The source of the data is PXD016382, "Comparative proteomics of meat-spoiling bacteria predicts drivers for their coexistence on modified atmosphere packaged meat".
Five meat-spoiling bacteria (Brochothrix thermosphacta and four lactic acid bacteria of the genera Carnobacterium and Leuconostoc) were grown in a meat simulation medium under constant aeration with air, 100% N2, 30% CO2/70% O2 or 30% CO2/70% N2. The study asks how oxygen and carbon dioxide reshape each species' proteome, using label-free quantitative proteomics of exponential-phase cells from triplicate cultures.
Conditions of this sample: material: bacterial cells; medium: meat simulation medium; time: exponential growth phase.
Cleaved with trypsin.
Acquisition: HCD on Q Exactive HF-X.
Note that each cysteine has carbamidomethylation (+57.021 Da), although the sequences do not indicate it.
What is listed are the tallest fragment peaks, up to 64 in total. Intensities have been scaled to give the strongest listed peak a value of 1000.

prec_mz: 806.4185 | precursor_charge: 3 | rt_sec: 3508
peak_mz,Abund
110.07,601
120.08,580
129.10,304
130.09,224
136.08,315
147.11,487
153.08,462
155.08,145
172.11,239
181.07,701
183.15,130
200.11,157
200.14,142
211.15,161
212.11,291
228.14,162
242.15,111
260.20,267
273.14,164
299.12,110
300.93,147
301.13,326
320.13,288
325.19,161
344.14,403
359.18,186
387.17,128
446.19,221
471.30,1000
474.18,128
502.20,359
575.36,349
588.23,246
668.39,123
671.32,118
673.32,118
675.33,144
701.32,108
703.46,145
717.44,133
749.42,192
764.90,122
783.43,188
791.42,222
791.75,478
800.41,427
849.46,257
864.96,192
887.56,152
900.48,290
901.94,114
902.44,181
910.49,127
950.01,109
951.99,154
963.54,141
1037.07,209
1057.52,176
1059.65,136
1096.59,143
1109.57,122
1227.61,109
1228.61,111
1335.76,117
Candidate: QAGFDVAYTEFEDLQKPAFIK (strong)
Modified residues: none
Backbone bonds with an ion: 11 of 20
Protein match: NADH oxidase (RAK27_10665, A0AAW9JZT0)
Species: Carnobacterium maltaromaticum
Measured neutral mass: 2416.234 Da
Residues whose order the peaks leave open: Q1-A2, G3-D5, T9-E10, F11-E12, D13-Q15, P17-F19
Explained peaks: 147.11 [y1], 260.20 [y2], 575.36 [y5], 703.46 [y6], 1059.65 [y9], 1335.76 [y11], 783.43 [y13++], 864.96 [y14++], 900.48 [y15++], 950.01 [y16++], 1109.57 [y19++], 200.11 [b2], 129.10 [y1-H2O], 130.09 [y1-NH3], 387.17 [b4-NH3], 502.20 [b5-NH3], 671.32 [b7-H2O], 172.11 [a2], 800.41 [parent-H2O+++], 320.13 [internal-GFD], 120.08 [F immonium], 136.08 [Y immonium]